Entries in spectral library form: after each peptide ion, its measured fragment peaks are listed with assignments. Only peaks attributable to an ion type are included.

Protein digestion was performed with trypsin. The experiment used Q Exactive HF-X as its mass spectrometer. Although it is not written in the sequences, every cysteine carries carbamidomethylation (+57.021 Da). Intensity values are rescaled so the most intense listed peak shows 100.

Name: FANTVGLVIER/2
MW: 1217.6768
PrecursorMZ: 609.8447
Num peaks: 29
102.055 12 imm. E
120.081 100 imm. F
173.128 11 TV-28 internal
175.119 28 y(1)
183.113 5 TV-18 internal
185.165 5 LV-28 internal
188.103 4 NT-28 internal
191.118 21 a(2)
198.087 8 NT-18 internal
201.123 13 TV internal
213.160 8 LV internal
216.098 11 NT internal
219.113 19 b(2)
240.134 5 TVG-18 internal
258.145 11 TVG internal
270.181 5 VGL internal
287.135 4 y(2)-17
333.156 7 b(3)
416.192 11 b(4)-18
417.245 7 y(3)
434.203 5 b(4)
516.314 11 y(4)
629.398 7 y(5)
686.420 89 y(6)
785.489 33 y(7)
886.535 16 y(8)
982.567 4 y(9)-18
1000.578 25 y(9)
1071.616 8 y(10)
Reliability: secure, 99%